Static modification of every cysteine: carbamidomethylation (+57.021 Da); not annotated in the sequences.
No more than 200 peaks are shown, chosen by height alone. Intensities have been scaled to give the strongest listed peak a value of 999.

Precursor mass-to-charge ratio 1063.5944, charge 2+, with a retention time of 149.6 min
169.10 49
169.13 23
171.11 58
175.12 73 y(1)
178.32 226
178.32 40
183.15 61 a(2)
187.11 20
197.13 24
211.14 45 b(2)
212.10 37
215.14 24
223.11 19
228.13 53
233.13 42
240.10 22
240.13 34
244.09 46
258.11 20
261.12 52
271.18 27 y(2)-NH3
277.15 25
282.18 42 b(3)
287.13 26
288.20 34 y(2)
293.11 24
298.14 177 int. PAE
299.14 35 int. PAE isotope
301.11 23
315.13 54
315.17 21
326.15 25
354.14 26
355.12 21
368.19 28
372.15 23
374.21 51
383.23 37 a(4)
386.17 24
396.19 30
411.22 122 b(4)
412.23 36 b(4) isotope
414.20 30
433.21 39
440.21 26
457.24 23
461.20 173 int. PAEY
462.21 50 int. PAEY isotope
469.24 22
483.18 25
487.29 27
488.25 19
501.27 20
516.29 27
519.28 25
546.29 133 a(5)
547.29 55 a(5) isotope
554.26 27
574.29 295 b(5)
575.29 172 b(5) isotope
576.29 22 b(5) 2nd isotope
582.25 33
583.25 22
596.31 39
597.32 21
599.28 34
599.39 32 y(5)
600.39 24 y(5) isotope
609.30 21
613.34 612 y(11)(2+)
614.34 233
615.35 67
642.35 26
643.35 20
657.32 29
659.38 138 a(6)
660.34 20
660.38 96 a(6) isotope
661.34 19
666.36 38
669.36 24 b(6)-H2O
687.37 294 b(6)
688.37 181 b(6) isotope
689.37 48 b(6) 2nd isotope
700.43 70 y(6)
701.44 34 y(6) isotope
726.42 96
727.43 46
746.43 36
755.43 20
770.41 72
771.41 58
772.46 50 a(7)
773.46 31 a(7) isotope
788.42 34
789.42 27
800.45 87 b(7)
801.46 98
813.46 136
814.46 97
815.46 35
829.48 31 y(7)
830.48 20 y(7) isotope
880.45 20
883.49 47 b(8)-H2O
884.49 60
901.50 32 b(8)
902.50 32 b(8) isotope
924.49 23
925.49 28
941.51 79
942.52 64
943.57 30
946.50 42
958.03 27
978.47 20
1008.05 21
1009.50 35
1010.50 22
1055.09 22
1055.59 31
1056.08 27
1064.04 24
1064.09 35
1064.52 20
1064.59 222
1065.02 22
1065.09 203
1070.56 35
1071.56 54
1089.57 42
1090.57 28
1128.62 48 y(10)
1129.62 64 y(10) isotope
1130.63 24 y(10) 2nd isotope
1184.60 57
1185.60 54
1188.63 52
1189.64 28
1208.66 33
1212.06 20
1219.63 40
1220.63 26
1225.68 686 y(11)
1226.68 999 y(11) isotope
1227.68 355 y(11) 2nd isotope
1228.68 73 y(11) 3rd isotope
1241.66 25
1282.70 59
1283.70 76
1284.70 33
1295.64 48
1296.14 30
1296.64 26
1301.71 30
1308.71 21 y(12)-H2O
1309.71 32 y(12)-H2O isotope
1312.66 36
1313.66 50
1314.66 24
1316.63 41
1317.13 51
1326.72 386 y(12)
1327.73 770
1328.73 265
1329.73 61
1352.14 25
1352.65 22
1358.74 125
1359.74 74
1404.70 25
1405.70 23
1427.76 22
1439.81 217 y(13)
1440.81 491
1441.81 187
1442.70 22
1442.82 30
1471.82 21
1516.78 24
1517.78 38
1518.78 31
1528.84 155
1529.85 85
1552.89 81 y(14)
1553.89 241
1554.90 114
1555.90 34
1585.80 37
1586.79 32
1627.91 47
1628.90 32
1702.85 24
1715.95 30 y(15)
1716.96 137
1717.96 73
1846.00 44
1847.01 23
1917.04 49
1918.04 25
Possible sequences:
1) LPAEYLITPGELETPTLLR (99%)
Calculated mass: 2125.1671 Da
Precursor mass error: +3.4 ppm
Explained intensity: 44%
Bond coverage: 13 of 18
Order taken from the database: L1-P2, G10-L12, P15-L17

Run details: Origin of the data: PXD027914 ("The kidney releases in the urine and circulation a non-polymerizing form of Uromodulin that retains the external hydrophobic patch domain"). Sample details: organism: Homo sapiens; method: Orbitrap Fusion Lumos, trypsin digest, EThcD. The protease used was trypsin. Tandem mass spectra were obtained by HCD.